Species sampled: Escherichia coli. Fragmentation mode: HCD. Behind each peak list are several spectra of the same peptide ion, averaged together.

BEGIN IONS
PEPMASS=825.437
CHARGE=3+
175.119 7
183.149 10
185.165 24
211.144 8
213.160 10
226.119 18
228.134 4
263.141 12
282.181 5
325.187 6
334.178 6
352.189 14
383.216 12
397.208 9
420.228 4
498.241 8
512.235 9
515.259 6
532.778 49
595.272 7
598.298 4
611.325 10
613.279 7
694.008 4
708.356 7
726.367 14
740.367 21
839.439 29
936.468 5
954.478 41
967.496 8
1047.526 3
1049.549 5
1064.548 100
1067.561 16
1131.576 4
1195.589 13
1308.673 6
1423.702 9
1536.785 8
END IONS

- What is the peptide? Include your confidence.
  IVPLADDTILDLMPQVEIDAHR
Certainty: 0.99

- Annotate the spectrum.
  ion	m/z
y1	175.12
y3	383.22
y4	498.24
y5	611.33
y6	740.37
y7	839.44
y8	967.50
y9	1064.55
y9²⁺	532.78
y10	1195.59
y10²⁺	598.30
y11	1308.67
y12	1423.70
y13	1536.79
y20²⁺	1131.58
b2	213.16
y9-NH3	1047.53
a2	185.17
int PL-CO	183.15
int PL	211.14
int PQ	226.12
int QV	228.13
int PLA	282.18
int PQV	325.19
int PLAD	397.21
int PLADD	512.24
int PLADDT	613.28